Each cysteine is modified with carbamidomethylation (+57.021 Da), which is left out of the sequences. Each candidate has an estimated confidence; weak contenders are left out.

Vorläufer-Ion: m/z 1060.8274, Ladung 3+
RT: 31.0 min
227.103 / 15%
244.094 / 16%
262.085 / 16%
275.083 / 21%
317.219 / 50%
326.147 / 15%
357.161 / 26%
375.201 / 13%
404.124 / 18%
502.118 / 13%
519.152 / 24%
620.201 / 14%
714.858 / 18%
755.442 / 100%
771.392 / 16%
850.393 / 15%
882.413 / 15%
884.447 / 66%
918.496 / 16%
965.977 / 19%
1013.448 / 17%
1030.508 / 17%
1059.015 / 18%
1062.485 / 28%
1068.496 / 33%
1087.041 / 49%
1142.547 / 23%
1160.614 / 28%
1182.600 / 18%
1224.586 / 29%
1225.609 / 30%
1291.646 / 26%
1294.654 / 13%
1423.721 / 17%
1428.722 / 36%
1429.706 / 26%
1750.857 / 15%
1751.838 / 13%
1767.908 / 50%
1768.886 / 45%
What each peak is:
317.22  y3
755.44  y7
918.50  y8
1160.61  y10
1291.65  y11
1428.72  y12
714.86  y12^2
771.39  y13^2
1767.91  y15
884.45  y15^2
965.98  y16^2
1087.04  y20^2
1224.59  y22^2
1750.86  y15-17
1142.55  y21-17^2
357.16  b3-18
227.10  internal PE
244.09  internal NE
262.09  internal TC
275.08  internal CN
326.15  internal PNN
404.12  internal CNE
519.15  internal CNED
Assignment: ITCNEDFQGGGAYPEIHMNQYPNNIGLK
How sure: 90%
Mods: only the fixed ones | Formula: C138H206N38O45S2 | Error: +5.1 ppm | Explained intensity: 67% | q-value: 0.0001 | Order taken from the database: I1-D6, F7-Q8, G9-A12, P14-E15, N19-Q20, P22-I25, G26-K28

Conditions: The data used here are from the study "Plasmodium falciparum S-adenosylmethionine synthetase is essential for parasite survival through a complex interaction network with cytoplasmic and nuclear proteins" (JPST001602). Experimental condition: organism: Plasmodium falciparum; strain: NF54; extract: streptavidin pull-down of biotinylated proteins; method: nanoLC-MS/MS Orbitrap Exploris 480 DDA positive mode. Proteins were proteolysed with trypsin. The fragments were produced by HCD.